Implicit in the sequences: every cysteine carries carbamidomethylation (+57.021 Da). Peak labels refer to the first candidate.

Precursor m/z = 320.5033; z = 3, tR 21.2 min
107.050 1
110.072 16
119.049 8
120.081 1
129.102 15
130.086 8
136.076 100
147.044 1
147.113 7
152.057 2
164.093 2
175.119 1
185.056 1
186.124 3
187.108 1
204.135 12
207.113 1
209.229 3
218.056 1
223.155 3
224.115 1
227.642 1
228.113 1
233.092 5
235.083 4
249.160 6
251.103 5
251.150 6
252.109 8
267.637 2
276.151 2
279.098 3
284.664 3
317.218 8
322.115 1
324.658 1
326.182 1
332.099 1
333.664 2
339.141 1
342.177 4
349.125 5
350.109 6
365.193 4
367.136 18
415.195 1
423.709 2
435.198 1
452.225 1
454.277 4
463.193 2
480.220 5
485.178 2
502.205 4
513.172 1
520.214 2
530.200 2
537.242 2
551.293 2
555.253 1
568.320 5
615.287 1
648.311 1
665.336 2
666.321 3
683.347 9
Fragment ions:
147.11	y1 +K
204.14	y2 +G
317.22	y3 +L
454.28	y4 +H
227.64	y4(2+)
568.32	y5 +N
284.66	y5(2+)
683.35	y6 +D
342.18	y6(2+)
423.71	y7(2+) +Y
129.10	y1-18
130.09	y1-17
186.12	y2-18
187.11	y2-17
551.29	y5-17
276.15	y5-17(2+)
665.34	y6-18
666.32	y6-17
333.66	y6-17(2+)
415.20	y7-17(2+)
249.16	a2
223.16	int HL-28
224.12	int NH-28
251.10	int YD-28
251.15	int HL
252.11	int NH
279.10	int YD
365.19	int NHL
367.14	int DNH
480.22	int DNHL
530.20	int YDNH
110.07	imm. H
136.08	imm. Y
Possible peptides:
1. LYDNHLGK [99%]
Modifications: none
Calculated mass: 958.4872 Da
Precursor mass error: +0.9 ppm
Matched intensity: 79%
Precursor neutral mass: 958.488 Da
Order not shown by the fragments: none

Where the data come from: Derived from Macrostomum lignano. Recorded for this sample: strain: DV1. Digestion: trypsin. Fragmentation: HCD; instrument: Q Exactive.